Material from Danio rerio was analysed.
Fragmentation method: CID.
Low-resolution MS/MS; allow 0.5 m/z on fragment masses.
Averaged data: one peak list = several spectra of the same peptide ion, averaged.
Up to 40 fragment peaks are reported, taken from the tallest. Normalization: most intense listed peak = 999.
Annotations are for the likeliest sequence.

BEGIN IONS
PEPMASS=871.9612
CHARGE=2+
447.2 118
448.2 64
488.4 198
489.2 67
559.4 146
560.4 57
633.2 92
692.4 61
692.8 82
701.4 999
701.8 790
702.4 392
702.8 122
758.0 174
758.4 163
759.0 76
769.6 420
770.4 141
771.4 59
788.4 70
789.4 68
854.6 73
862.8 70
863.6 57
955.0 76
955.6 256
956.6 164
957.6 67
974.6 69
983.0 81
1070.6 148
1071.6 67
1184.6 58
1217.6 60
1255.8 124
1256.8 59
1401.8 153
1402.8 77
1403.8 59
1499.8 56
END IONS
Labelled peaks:
488.4	y4
559.4	y5 +A
769.6	y7 +PI
955.6	y8 +W
1070.6	y9 +D
1217.6	y10 +F
1401.8	y12 +PS
701.4	y12(2+)
758.0	y13(2+) +I
788.4	b7
974.6	b8 +W
1071.6	b9 +P
1184.6	b10 +I
1255.8	b11 +A
1499.8	b13 +PF
692.4	y12-H2O(2+)
489.2	y4 M+1
560.4	y5 M+1
956.6	y8 M+1
1256.8	b11 M+1
1402.8	y12 M+1
Proposed peptide: LDIPSFDWPIAPFPK
Posterior probability: 99%
Theoretical neutral mass: 1741.9079 Da | Intensity explained: 57% | Bond coverage: 10 of 14 | Order not shown by the fragments: L1-D2, P4-S5, P12-F13, P14-K15